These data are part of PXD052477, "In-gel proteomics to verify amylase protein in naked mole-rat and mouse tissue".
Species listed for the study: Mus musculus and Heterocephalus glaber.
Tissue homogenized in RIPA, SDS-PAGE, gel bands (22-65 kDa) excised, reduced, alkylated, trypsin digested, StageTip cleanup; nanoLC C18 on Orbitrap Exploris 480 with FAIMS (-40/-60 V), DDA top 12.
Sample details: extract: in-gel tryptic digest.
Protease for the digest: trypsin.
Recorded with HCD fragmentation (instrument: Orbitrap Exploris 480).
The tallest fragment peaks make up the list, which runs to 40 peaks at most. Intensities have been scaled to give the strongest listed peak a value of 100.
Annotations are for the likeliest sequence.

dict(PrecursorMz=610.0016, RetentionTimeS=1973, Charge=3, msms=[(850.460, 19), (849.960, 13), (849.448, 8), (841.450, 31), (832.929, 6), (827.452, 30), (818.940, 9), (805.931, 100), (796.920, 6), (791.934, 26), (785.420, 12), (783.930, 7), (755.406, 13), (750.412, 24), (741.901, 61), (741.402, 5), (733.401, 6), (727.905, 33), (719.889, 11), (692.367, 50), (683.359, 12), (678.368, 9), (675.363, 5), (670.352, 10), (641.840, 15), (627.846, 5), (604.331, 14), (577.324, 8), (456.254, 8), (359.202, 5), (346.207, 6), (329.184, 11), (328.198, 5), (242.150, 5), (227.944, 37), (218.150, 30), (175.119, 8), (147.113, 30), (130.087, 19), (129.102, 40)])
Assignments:
805.931: b13++
741.901: b12++
692.367: b11++
129.102: y1-H2O
841.450: b14++
218.150: y2
147.113: y1
130.087: y1-NH3
641.840: b10++
604.331: precursor-NH3+++
755.406: b6
785.420: y13-NH3++
683.359: b11-H2O++
329.184: y3-NH3
577.324: b9++
849.448: y14-NH3++
456.254: b7++
832.929: b14-NH3++
346.207: y3
796.920: b13-H2O++
328.198: y3-H2O
675.363: y6
242.150: b2
Best hit: LQERLDRLEETVQAK
How sure: firm
Mods: none
Elemental formula: C77H134N24O27
Theoretical neutral mass: 1826.9850 Da
Precursor mass error: -1.1 ppm
Share of listed intensity explained: 66%
Neutral mass: 1826.983 Da
Order taken from the database: L1-Q2, E3-D6, L8-E9